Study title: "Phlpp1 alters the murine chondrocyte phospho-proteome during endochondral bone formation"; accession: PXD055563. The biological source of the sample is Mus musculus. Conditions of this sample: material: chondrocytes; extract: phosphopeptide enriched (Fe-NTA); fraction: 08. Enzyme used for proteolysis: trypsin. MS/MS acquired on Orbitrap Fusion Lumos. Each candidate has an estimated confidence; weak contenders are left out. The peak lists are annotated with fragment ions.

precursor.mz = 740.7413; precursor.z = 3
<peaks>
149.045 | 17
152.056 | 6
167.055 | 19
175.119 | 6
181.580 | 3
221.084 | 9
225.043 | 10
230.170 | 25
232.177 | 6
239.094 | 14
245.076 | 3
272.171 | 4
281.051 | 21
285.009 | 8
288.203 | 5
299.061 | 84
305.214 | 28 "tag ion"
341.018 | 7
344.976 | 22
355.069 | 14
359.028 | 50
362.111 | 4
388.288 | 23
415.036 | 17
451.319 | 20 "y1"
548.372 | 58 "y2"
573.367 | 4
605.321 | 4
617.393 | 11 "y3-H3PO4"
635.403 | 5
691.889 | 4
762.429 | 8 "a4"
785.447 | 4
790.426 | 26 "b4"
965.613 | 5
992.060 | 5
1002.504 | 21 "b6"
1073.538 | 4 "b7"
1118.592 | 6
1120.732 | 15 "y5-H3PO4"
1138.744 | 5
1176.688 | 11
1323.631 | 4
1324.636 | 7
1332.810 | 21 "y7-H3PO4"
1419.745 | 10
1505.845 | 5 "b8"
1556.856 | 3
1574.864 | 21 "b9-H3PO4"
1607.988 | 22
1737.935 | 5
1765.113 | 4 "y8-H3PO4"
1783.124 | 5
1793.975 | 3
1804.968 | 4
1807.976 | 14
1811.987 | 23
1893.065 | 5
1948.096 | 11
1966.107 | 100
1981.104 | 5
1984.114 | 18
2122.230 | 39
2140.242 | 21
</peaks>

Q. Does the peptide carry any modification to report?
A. Yes. Modification(s): acetylation on the N-terminus, a TMTpro tag on K4, a TMTpro tag on K8, phosphorylation on S9 and a TMTpro tag on K11.

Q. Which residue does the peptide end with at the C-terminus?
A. Lysine (K)

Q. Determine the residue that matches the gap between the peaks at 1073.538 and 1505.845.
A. The spacing of 432.307 matches lysine (K) with a TMTpro tag, whose residue mass is 432.302.

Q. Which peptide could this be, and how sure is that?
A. (+42.01)-AEDK(+304.21)PDAK(+304.21)S(+79.97)PK(+304.21) 0.99

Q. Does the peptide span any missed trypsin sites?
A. Yes: after K8 (1 in all).

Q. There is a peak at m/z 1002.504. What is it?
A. Peak at m/z 1002.504, assigned b6: the first 6 residues (AEDKPD), charge 1+.

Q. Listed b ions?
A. b4, b6, b7 and b8.

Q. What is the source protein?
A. DNA-binding protein Rfx5 (Rfx5, Q9JL61), residues 2 to 12.